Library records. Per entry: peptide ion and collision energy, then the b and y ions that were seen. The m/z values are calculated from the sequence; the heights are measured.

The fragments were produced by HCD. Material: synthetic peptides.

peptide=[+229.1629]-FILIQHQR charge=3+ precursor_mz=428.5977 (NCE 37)
175.12 58 y1
220.62 6 y3(2+)
303.18 17 y2
377.24 70 b1
440.24 35 y3
490.32 100 b2
568.30 34 y4
603.41 57 b3
681.38 12 y5
716.49 7 b4

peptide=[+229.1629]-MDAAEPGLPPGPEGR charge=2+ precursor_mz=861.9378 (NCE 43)
175.12 16 y1
232.14 31 y2
361.21 24 b1
458.24 10 y4
476.24 100 b2
515.26 11 y5
547.27 48 b3
612.31 21 y6
618.31 53 b4
709.36 57 y7
747.35 61 b5
822.45 5 y8
844.41 6 b6
879.47 5 y9
901.43 34 b7
976.52 58 y10
1014.51 9 b8
1105.56 5 y11
1176.60 5 y12
1247.64 20 y13
1362.66 5 y14

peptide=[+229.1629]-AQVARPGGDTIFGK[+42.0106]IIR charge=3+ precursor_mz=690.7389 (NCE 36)
175.12 41 y1
288.20 7 y2
301.21 12 b1
378.24 39 b5(2+)
429.27 19 b2
528.33 26 b3
541.30 100 b9(2+)
571.39 4 y4
591.83 11 b10(2+)
599.37 17 b4
628.41 19 y5
648.37 9 b11(2+)
658.37 12 y12(2+)
721.90 12 b12(2+)
736.42 5 y13(2+)
750.41 10 b13(2+)
775.48 30 y6
821.48 20 y15(2+)
835.46 65 b14(2+)
885.50 15 y16(2+)
888.57 15 y7
892.01 19 b15(2+)
948.55 12 b16(2+)
989.61 54 y8
1161.66 5 y10
1218.68 6 y11
1315.74 31 y12

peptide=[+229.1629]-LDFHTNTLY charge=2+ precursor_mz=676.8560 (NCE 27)
182.08 3 y1
295.17 5 y2
371.71 14 b4(2+)
422.23 22 b5(2+)
458.28 33 b2
479.25 53 b6(2+)
529.78 100 b7(2+)
586.32 41 b8(2+)
605.35 22 b3
742.41 40 b4
843.46 16 b5
895.43 3 y7
957.50 5 b6
1058.55 5 b7

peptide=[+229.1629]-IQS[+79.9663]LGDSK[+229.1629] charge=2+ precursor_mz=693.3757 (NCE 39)
343.25 70 b1
376.28 21 y1
463.31 100 y2
471.31 36 b2
578.33 8 y3
635.36 31 y4
748.44 14 y5
923.44 2 b6

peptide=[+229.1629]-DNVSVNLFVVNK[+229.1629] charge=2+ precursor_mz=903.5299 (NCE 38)
345.20 71 b1
376.28 75 y1
459.24 91 b2
490.32 100 y2
558.31 64 b3
589.39 79 y3
645.34 79 b4
688.46 42 y4
744.41 42 b5
835.52 34 y5
858.45 72 b6
948.61 14 y6
971.54 48 b7
1062.65 25 y7
1118.60 37 b8
1161.72 7 y8
1217.67 22 b9
1248.75 15 y9
1316.74 9 b10
1347.82 3 y10
1430.78 3 b11
1461.86 4 y11

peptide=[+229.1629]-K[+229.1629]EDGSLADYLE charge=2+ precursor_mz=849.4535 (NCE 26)
148.06 1 y1
261.14 6 y2
424.21 2 y3
488.28 1 b5(2+)
544.82 6 b6(2+)
580.34 11 b7(2+)
587.43 1 b1
637.85 100 b8(2+)
716.47 1 b2
719.38 75 b9(2+)
775.93 65 b10(2+)
831.50 9 b3
867.41 2 y8
975.55 1 b5
1088.64 2 b6
1159.67 2 b7
1274.70 3 b8
1437.76 2 b9

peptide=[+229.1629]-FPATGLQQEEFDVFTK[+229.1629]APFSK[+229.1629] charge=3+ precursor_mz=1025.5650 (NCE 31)
376.28 10 y1
377.24 82 b1
463.31 9 y2
474.29 3 b2
545.33 10 b3
568.37 7 y6(2+)
610.38 4 y3
618.89 11 y7(2+)
646.38 10 b4
692.42 16 y8(2+)
703.40 8 b5
707.43 67 y4
741.96 53 y9(2+)
778.47 33 y5
799.47 4 y10(2+)
816.48 15 b6
873.01 10 y11(2+)
937.53 8 y12(2+)
944.54 14 b7
1002.05 5 y13(2+)
1066.08 7 y14(2+)
1072.60 7 b8
1130.11 8 y15(2+)
1135.72 9 y6
1149.11 28 b16(2+)
1184.63 41 b17(2+)
1186.65 3 y16(2+)
1201.64 7 b9
1215.16 11 y17(2+)
1236.77 13 y7
1265.68 8 y18(2+)
1301.20 3 y19(2+)
1306.69 3 b19(2+)
1330.68 6 b10
1349.73 62 y20(2+)
1350.21 100 b20(2+)
1383.84 13 y8
1477.75 2 b11
1482.91 3 y9
1592.78 16 b12
1597.94 4 y10
1691.85 3 b13
1745.00 2 y11
1838.92 1 b14

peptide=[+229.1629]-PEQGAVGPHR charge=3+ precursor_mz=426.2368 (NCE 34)
175.12 51 y1
205.12 15 y3(2+)
233.63 18 y4(2+)
283.16 12 y5(2+)
312.18 12 y2
409.23 38 y3
456.27 43 b2
466.25 100 y4
565.32 55 y5
584.32 14 b3
636.36 9 y6
641.35 86 b4
693.38 19 y7
712.38 58 b5
811.45 5 b6

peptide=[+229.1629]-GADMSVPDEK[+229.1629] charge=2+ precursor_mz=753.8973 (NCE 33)
287.19 10 b1
358.23 9 b2
376.28 27 y1
473.26 62 b3
505.32 62 y2
604.30 13 b4
691.33 45 b5
717.40 100 y4
790.40 61 b6
816.47 9 y5
903.50 9 y6
1002.48 46 b8
1034.54 33 y7
1131.52 10 b9
1149.57 11 y8
1220.60 2 y9

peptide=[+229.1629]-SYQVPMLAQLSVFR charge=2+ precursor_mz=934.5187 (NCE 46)
175.12 44 y1
317.20 78 b1
322.19 9 y2
421.26 4 y3
480.27 58 b2
508.29 8 y4
581.33 8 y10(2+)
608.32 100 b3
621.37 6 y5
707.39 51 b4
749.43 2 y6
804.45 5 b5
820.47 5 y7
933.55 4 y8
935.49 16 b6
1048.57 5 b7
1064.59 3 y9
1119.61 3 b8
1161.64 18 y10
1260.71 2 y11

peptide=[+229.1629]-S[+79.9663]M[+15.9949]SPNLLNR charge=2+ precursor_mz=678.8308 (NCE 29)
175.12 77 y1
289.16 35 y2
397.17 70 b1
402.25 30 y3
515.33 18 y4
544.20 5 b2
631.24 20 b3
726.43 100 y6
813.46 31 y7
842.33 13 b5
955.42 14 b6
960.49 23 y8
1068.50 7 b7
1182.54 7 b8

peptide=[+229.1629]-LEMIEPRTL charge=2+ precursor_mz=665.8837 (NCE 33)
343.25 12 b1
472.30 12 b2
486.30 100 y4
549.81 18 b7(2+)
603.34 12 b3
716.42 18 b4
845.46 76 b5
859.47 6 y7
988.51 12 y8

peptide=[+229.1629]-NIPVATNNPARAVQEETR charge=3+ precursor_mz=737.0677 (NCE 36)
175.12 48 y1
276.17 82 y2
344.21 65 b1
405.21 12 y3
457.30 66 b2
534.25 3 y4
578.81 11 y10(2+)
635.83 5 y11(2+)
653.42 20 b4
662.31 8 y5
689.39 5 b11(2+)
724.46 18 b5
761.38 11 y6
774.45 8 b13(2+)
778.89 3 y14(2+)
828.43 6 y15(2+)
832.42 20 y7
838.48 10 b14(2+)
876.95 100 y16(2+)
903.00 15 b15(2+)
933.50 18 y17(2+)
939.55 10 b7
967.52 43 b16(2+)
1018.04 18 b17(2+)
1053.59 12 b8